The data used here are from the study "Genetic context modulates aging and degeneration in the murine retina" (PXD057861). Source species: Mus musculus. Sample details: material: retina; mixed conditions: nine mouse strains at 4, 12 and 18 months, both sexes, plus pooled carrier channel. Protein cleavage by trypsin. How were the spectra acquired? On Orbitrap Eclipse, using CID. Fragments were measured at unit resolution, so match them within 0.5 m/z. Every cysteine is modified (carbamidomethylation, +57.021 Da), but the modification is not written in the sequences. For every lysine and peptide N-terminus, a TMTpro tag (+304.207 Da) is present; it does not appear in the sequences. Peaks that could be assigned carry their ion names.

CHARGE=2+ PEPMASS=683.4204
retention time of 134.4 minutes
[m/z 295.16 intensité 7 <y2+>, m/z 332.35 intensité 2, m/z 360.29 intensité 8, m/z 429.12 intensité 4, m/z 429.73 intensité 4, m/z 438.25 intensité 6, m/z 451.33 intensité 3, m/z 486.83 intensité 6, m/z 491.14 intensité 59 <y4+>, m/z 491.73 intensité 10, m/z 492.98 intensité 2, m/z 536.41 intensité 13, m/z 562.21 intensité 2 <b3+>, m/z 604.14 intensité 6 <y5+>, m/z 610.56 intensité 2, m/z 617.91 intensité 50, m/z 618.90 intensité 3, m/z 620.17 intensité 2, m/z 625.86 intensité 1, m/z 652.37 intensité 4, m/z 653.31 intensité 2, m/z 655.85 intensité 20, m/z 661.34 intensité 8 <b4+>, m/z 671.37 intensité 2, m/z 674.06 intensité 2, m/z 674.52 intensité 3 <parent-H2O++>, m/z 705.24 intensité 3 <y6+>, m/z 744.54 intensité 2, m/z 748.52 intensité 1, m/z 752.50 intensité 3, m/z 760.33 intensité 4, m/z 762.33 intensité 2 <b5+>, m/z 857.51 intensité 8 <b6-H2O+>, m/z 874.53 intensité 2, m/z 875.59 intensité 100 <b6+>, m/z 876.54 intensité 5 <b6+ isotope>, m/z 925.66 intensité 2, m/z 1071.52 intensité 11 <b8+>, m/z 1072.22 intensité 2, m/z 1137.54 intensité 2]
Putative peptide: ASVVTLPVYL [very strong, 99%]
Mods: only the fixed ones | Elemental formula: C59[13C]7H109N11[15N]2O17 | Intensity explained: 57% | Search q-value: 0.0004 | From protein: Cytoplasmic dynein 1 heavy chain 1 (Dync1h1, Q9JHU4) | Position in protein: 4600-4609 | Taxon: Mus musculus | Neutral mass: 1364.826 Da | Stretches of unproven order: A1-V3, P7-V8, Y9-L10